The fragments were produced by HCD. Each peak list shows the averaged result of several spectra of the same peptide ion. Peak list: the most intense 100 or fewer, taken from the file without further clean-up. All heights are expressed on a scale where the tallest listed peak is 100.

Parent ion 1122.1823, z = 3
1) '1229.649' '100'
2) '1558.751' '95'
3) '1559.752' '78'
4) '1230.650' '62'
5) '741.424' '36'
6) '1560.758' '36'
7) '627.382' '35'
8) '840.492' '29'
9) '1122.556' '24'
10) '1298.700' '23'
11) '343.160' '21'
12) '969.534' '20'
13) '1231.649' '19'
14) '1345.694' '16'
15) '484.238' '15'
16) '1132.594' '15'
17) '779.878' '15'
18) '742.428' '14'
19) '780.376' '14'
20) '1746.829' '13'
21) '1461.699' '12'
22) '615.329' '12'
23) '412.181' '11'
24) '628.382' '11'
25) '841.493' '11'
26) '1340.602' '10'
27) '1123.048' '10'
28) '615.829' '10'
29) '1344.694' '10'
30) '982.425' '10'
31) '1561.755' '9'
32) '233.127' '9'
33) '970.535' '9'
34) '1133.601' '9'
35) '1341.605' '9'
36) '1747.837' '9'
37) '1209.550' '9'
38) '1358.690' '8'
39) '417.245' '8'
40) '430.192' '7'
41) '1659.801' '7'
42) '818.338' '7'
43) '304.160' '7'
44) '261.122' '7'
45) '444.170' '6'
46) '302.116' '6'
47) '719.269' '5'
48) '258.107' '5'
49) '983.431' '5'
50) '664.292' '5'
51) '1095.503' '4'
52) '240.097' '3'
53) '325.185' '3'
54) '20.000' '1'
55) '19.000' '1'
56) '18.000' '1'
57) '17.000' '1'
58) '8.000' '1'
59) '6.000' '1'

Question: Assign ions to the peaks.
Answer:
| m/z | ion |
|---|---|
| 304.160 | y2 +ER |
| 417.245 | y3 +L |
| 627.382 | y5 +PI |
| 741.424 | y6 +N |
| 840.492 | y7 +V |
| 969.534 | y8 +E |
| 1132.594 | y9 +Y |
| 1229.649 | y10 +P |
| 615.329 | y10 2+ |
| 1358.690 | y11 +E |
| 1461.699 | y12 +C |
| 1558.751 | y13 +P |
| 779.878 | y13 2+ |
| 1659.801 | y14 +T |
| 1746.829 | y15 +S |
| 343.160 | b3 +NDL |
| 430.192 | b4 +S |
| 664.292 | b6 +YA |
| 982.425 | b9 +GNF |
| 1095.503 | b10 +L |
| 1209.550 | b11 +N |
| 1340.602 | b12 +M |
| 412.181 | b4-H2O |
| 233.127 | internal PY-CO |
| 261.122 | internal PY |
| 302.116 | internal TPC |
| 325.185 | internal NPI |
| 719.269 | internal PCEPYE |
| 615.829 | y10 2+ isotope |
| 628.382 | y5 isotope |
| 742.428 | y6 isotope |
| 780.376 | y13 2+ isotope |
| 841.493 | y7 isotope |
| 970.535 | y8 isotope |
| 983.431 | b9 isotope |
| 1133.601 | y9 isotope |
| 1230.650 | y10 isotope |
| 1231.649 | y10 2nd isotope |
| 1341.605 | b12 isotope |
| 1559.752 | y13 isotope |
| 1560.758 | y13 2nd isotope |
| 1561.755 | y13 3rd isotope |
| 1747.837 | y15 isotope |

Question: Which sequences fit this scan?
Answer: NDLSYAGNFLNMMFSTPCEPYEVNPILER (99%)

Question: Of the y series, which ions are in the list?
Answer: y2, y3, y5, y6, y7, y8, y9, y10, y11, y12, y13, y14 and y15.

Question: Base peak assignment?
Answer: It is y10 at m/z 1229.649: the last 10 residues (PYEVNPILER), charge 1+.

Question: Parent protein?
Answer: Citrate synthase (gltA, P0ABH7), residues 190 to 218.